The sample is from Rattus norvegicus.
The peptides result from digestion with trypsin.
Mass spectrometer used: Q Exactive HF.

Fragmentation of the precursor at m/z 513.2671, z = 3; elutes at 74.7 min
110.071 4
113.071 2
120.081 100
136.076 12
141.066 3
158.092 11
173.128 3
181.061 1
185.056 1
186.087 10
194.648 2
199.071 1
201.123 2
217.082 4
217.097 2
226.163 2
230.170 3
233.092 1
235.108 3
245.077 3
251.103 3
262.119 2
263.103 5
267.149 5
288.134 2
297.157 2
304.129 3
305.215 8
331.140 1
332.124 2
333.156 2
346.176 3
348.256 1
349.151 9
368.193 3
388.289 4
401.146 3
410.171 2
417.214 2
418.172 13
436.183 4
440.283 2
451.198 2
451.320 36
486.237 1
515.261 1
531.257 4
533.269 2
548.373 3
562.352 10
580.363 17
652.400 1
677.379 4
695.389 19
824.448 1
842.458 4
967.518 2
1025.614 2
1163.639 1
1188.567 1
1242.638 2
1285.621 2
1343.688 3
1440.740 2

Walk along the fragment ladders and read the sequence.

Precursor m/z = 513.2671, charge = 3+, neutral mass = 1536.779 Da.

y ladder from the C-terminus, baseline water + proton = 19.018:
y1 451.320: +432.302 = K(+304.21)
y2 580.363: +129.043 = E
y3 695.389: +115.026 = D
y4 842.458: +147.069 = F
The whole peptide (MH+) lies 695.33 above the last y ion, matching an unassigned stretch

In the b series, reading runs from the N-terminus and begins at a proton (1.007):
b2 186.087: +185.080 = a mass that would fit A + N, or G + Q
b3 349.151: +163.064 = Y
b4 436.183: +87.032 = S

b 436.183 plus y 842.458 differs from the neutral mass plus two protons by 260.15 = a mass that would fit F + L/I

These steps get as far as [185.080]YS[260.15]FDEK(tmtpro), leaving the gaps open.

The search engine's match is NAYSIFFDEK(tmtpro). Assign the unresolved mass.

NA accounts for the 185.080 gap (calc. 185.080).
IF accounts for the 260.15 gap (calc. 260.152).
Calculated mass 1536.778 Da; observed 1536.779 Da.

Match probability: 0.99
Fragment annotation: 120.081 is F immonium; 136.076 is Y immonium; 158.092 is a2; 173.128 is internal SI-CO; 186.087 is b2; 201.123 is internal SI; 217.082 is internal DE-CO; 226.163 is y1^2+; 233.092 is internal YS-H2O; 235.108 is internal AY; 245.077 is internal DE; 251.103 is internal YS; 263.103 is internal FD; 305.215 is intact tag; 331.140 is b3-H2O; 332.124 is b3-NH3; 349.151 is b3; 410.171 is internal FFD; 418.172 is b4-H2O; 436.183 is b4; 451.320 is y1; 531.257 is b5-H2O; 562.352 is y2-H2O; 580.363 is y2; 677.379 is y3-H2O; 695.389 is y3; 824.448 is y4-H2O; 842.458 is y4